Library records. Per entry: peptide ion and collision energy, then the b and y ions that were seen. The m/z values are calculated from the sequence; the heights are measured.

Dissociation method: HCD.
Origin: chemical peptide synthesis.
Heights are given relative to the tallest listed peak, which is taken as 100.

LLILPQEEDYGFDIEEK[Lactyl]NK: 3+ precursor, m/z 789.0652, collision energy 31
131.081 4 y2++
147.113 89 y1
227.175 77 b2
261.156 27 y2
340.259 22 b3
453.344 15 b4
461.272 52 y3
590.314 68 y4
719.357 100 y5
807.497 12 b7
832.441 33 y6
936.540 4 b8
947.468 52 y7
1051.567 13 b9
1094.536 26 y8
1151.558 26 y9
1271.652 31 b11
1314.621 8 y10
1429.648 26 y11

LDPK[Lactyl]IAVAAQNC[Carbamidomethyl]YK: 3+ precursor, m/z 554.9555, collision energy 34
147.113 36 y1
229.118 27 b2
310.176 34 y2
355.708 6 b6++
526.287 42 b4
597.330 18 b11++
639.371 47 b5
710.408 100 b6
809.477 37 b7
880.514 7 b8

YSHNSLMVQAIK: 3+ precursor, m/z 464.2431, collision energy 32
147.113 98 y1
251.103 10 b2
260.197 32 y2
279.684 9 y5++
295.122 49 b5++
331.234 53 y3
345.204 2 y6++
388.162 22 b3
459.293 52 y4
558.361 83 y5
566.266 6 b10++
589.237 45 b5
614.329 1 y11++
689.401 100 y6
702.321 57 b6
802.486 4 y7
833.361 9 b7
889.518 2 y8
932.429 5 b8
1003.560 15 y9
1060.488 1 b9

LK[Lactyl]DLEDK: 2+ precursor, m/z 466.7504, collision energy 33
147.113 34 y1
262.140 72 y2
314.207 24 b2
391.182 23 y3
410.208 9 y6++
429.234 46 b3
504.266 36 y4
542.318 3 b4
619.293 100 y5
819.409 98 y6

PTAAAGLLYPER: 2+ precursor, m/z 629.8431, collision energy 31
175.119 100 y1
199.108 15 b2
270.145 19 b3
304.162 1 y2
341.182 12 b4
401.214 6 y3
469.241 4 b6
582.325 2 b7
677.362 14 y5
695.409 1 b8
790.446 9 y6
847.467 25 y7
918.504 8 y8
989.541 3 y9
1060.579 16 y10
1161.626 16 y11

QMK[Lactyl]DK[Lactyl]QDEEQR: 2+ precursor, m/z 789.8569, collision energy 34
175.119 32 y1
260.106 9 b2
303.178 38 y2
432.220 23 y3
460.222 10 b3
502.736 2 y7++
560.249 1 y8++
561.263 45 y4
575.249 5 b4
660.307 5 y9++
676.290 50 y5
725.828 1 y10++
775.365 2 b5
804.348 53 y6
1004.464 70 y7
1119.491 100 y8
1319.607 63 y9
1450.648 6 y10

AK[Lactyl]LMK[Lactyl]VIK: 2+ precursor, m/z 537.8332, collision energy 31
147.113 34 y1
260.197 12 y2
272.160 64 b2
359.265 11 y3
385.245 15 b3
402.257 1 y6++
408.238 1 b6++
502.315 16 y7++
516.285 7 b4
559.381 17 y4
690.422 45 y5
716.401 6 b5
803.506 100 y6
815.470 4 b6
928.554 1 b7
1003.622 3 y7

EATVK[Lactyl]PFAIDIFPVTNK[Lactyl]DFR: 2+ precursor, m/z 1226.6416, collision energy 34
175.119 44 y1
201.087 19 b2
302.135 20 b3
322.187 79 y2
401.203 20 b4
1048.542 100 y8
1195.611 92 y9
1308.695 36 y10
1423.722 33 y11
1607.843 14 y13
1851.964 33 y15

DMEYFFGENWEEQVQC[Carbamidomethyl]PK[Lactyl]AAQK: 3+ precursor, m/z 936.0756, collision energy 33
147.113 40 y1
247.075 60 b2
275.171 18 y2
346.208 20 y3
376.117 82 b3
417.246 41 y4
539.181 14 b4
686.249 12 b5
714.414 100 y6

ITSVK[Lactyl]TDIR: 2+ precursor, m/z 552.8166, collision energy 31
175.119 100 y1
215.139 40 b2
288.203 51 y2
302.171 4 b3
352.701 6 y5++
403.230 9 y3
445.751 1 y7++
504.278 16 y4
704.394 39 y5
803.462 12 y6
890.494 60 y7
991.542 19 y8

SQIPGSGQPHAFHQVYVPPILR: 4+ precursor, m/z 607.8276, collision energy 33
175.119 10 y1
216.098 100 b2
249.674 1 y4++
288.203 2 y2
298.200 9 y5++
329.182 9 b3
401.287 1 y3
426.235 1 b4
495.244 3 b10++
498.340 7 y4
595.393 58 y5
611.359 3 y10++
649.351 1 y17+++
694.461 15 y6
700.709 21 y19+++
720.411 3 y12++
738.404 2 y20+++
788.941 3 y13++
837.467 22 y14++
857.524 41 y7
930.007 1 y16++
956.593 20 y8
973.523 5 y17++
1002.034 12 y18++
1050.561 2 y19++
1084.651 9 y9
1221.710 3 y10
1368.779 3 y11
1439.816 1 y12

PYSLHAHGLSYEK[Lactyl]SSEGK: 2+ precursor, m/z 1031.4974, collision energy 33
204.134 100 y2
348.155 52 b3
420.209 61 y4
507.241 60 y5
598.298 42 b5
669.336 58 b6
707.357 37 y6
806.394 54 b7
836.400 38 y7
1256.600 58 y11
1393.659 72 y12